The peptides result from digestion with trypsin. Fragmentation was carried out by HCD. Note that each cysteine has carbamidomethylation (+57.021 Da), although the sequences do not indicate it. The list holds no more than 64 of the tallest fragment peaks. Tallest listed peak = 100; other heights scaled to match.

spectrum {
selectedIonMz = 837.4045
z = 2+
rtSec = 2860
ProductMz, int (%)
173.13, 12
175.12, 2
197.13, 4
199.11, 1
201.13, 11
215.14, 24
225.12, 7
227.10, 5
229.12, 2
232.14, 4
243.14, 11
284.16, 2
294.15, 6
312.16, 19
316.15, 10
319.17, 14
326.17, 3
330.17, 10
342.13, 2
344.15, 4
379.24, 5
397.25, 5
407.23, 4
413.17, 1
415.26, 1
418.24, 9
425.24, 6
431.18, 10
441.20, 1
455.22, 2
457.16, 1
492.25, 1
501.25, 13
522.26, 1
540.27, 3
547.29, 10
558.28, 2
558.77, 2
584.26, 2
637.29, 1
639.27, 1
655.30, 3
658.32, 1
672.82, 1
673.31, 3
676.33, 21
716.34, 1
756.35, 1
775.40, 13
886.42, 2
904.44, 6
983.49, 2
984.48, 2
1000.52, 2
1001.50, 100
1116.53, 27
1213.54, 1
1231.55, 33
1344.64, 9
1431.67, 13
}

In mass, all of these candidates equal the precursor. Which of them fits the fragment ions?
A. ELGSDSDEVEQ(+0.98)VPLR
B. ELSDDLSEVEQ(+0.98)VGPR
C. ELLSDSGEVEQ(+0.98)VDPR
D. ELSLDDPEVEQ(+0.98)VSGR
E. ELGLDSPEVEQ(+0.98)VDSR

Option: D; peptide: ELSLDDPEVEQ(+0.98)VSGR. How many b and y ions does each candidate match? 4 for A, 10 for B, 8 for C, 21 for D and 4 for E.

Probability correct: 99%
Annotated peaks: 173.13 -> LS-CO internal | 175.12 -> y1 | 199.11 -> PE-CO internal | 201.13 -> LS internal | 215.14 -> a2 | 225.12 -> b2-H2O | 227.10 -> PE internal | 229.12 -> LD internal | 232.14 -> y2 | 243.14 -> b2 | 312.16 -> b3-H2O | 316.15 -> SLD internal | 319.17 -> y3 | 326.17 -> PEV internal | 330.17 -> b3 | 342.13 -> DPE internal | 344.15 -> LDD internal | 418.24 -> y4 | 425.24 -> b4-H2O | 431.18 -> SLDD internal | 441.20 -> LDDP internal | 455.22 -> PEVE internal | 457.16 -> DDPE internal | 492.25 -> y9-H2O++ | 501.25 -> y9++ | 540.27 -> b5-H2O | 547.29 -> y5 | 558.28 -> b5 | 558.77 -> y10++ | 584.26 -> PEVEQ(+0.98) internal | 655.30 -> b6-H2O | 658.32 -> y6-H2O | 672.82 -> y12++ | 673.31 -> b6 | 676.33 -> y6 | 716.34 -> y13++ | 775.40 -> y7 | 886.42 -> y8-H2O | 904.44 -> y8 | 983.49 -> y9-H2O | 984.48 -> y9-NH3 | 1001.50 -> y9 | 1116.53 -> y10 | 1213.54 -> y11-H2O | 1231.55 -> y11 | 1344.64 -> y12 | 1431.67 -> y13